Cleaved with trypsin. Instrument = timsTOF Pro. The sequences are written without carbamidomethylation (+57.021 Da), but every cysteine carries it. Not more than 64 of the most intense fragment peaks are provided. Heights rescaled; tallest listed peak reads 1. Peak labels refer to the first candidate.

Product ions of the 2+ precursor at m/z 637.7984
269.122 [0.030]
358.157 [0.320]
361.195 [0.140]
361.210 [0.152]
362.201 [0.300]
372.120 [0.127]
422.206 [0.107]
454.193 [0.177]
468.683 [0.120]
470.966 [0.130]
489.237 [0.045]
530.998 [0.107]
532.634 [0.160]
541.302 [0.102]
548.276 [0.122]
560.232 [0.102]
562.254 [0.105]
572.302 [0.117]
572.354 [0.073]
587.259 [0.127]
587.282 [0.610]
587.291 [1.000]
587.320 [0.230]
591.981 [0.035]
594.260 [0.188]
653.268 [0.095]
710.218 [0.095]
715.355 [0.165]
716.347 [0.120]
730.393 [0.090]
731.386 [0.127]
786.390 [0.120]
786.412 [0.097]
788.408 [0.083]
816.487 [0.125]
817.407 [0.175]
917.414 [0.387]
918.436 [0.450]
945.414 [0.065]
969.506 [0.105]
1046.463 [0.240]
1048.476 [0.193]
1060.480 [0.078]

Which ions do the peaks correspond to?
361.195 [y2], 587.291 [y4], 715.355 [y5], 786.390 [y6], 917.414 [y7], 1046.463 [y8], 358.157 [b3], 560.232 [b5]

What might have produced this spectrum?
{"VEEMAQPEWR": "near certain"}

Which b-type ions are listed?
b3 and b5.